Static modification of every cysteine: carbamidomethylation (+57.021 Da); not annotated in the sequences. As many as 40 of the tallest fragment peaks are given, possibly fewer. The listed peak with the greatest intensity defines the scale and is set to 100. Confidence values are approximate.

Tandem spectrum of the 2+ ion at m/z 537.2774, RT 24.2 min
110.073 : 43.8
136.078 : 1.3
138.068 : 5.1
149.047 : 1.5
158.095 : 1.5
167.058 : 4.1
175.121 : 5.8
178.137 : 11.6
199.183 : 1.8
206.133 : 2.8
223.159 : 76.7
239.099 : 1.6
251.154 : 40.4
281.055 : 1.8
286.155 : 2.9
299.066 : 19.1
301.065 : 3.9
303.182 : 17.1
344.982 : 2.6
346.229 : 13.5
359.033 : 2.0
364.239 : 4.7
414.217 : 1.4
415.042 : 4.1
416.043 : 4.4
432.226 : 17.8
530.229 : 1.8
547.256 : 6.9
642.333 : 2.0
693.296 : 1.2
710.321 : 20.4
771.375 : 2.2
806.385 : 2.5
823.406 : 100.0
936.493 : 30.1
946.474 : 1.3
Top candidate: HILYN[Deamidated]EQR
How sure: 0.99
Theoretical neutral mass: 1072.5302 Da | Mass error: +9.4 ppm | Share of listed intensity explained: 85% | Cleavages seen: 7 of 7 | Observed mass: 1072.540 Da | Order taken from the database: none
Marked peaks: 175.121 -> y(1)+; 303.182 -> y(2)+; 432.226 -> y(3)+; 547.256 -> y(4)+; 710.321 -> y(5)+; 823.406 -> y(6)+; 936.493 -> y(7)+; 251.154 -> b(2)+; 364.239 -> b(3)+; 642.333 -> b(5)+; 771.375 -> b(6)+; 158.095 -> y(1)-NH3+; 286.155 -> y(2)-NH3+; 414.217 -> y(3)-H2O+; 530.229 -> y(4)-NH3+; 693.296 -> y(5)-NH3+; 806.385 -> y(6)-NH3+; 346.229 -> b(3)-H2O+; 223.159 -> a(2)+; 110.073 -> immonium H; 136.078 -> immonium Y

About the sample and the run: Sample origin: Homo sapiens. Digested with trypsin. Frag. method: HCD.